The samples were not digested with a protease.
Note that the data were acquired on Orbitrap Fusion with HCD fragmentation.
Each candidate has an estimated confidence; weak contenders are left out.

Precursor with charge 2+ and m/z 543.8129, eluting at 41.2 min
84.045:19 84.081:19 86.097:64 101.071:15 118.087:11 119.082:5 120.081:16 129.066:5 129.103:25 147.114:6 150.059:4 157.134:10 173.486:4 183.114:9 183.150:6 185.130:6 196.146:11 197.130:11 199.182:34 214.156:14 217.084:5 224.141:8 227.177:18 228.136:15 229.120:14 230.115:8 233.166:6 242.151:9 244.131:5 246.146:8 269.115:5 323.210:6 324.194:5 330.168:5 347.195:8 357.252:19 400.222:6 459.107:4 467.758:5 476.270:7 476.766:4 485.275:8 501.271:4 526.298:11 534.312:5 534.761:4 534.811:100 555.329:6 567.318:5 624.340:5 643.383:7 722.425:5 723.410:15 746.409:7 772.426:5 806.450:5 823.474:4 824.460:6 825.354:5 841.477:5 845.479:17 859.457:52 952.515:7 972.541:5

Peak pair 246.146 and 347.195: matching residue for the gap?
The peaks are 101.049 apart, matching threonine (T) with residue mass 101.048.

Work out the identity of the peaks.
ion	m/z
y1	118.09
y2	246.15
y3	347.20
y7	746.41
y8	845.48
b2	242.15
b8	841.48
b9^2+	485.28
y2-H2O	228.14
y2-NH3	229.12
y3-NH3	330.17
b2-H2O	224.14
b3-H2O	323.21
b3-NH3	324.19
b5-NH3	567.32
b6-NH3	624.34
b7-H2O	722.43
b7-NH3	723.41
b8-H2O	823.47
b8-NH3	824.46
b9-NH3	952.52
b9-H2O^2+	476.27
b9-NH3^2+	476.77
a1	101.07
a2	214.16
parent-H2O^2+	534.81
internal-TQ	230.12
internal-KD	244.13
internal-VKDG	400.22
imm. Q-NH3	84.05
imm. K-NH3	84.08
imm. L/I	86.10

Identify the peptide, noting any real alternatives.
QLVKDGVTQV
Est. probability: 0.99
Likely interfering peptide: LLSESAQPLK (2+, m/z 543.31): y1 147.11, b2 227.18, y3 357.25, y6 643.38, y7 772.43, y8 859.46, y9 972.54